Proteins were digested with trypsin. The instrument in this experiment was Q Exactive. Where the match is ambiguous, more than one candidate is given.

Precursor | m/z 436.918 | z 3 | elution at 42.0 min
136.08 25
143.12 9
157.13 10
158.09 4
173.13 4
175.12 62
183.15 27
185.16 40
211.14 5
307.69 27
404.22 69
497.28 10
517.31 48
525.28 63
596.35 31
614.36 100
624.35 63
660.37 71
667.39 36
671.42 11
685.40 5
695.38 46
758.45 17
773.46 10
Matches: {"DRPGVVAPLASAR": 0.99}
Molecular formula: C56H97N19O17; Monoisotopic mass: 1307.7310 Da; Cleavages seen: 6 of 12; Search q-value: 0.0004; Observed mass: 1307.732 Da; Order not shown by the fragments: D1-V5, A10-A12
Identified fragments: y6 (614.36), y4 (404.22), b5 (525.28), b6 (624.35), y1 (175.12), y5 (517.31), b7 (695.38), y7-H2O (667.39), y6-H2O (596.35), PL-CO internal (183.15), y6++ (307.69), a5 (497.28), y7 (685.40), PL internal (211.14), y1-NH3 (158.09)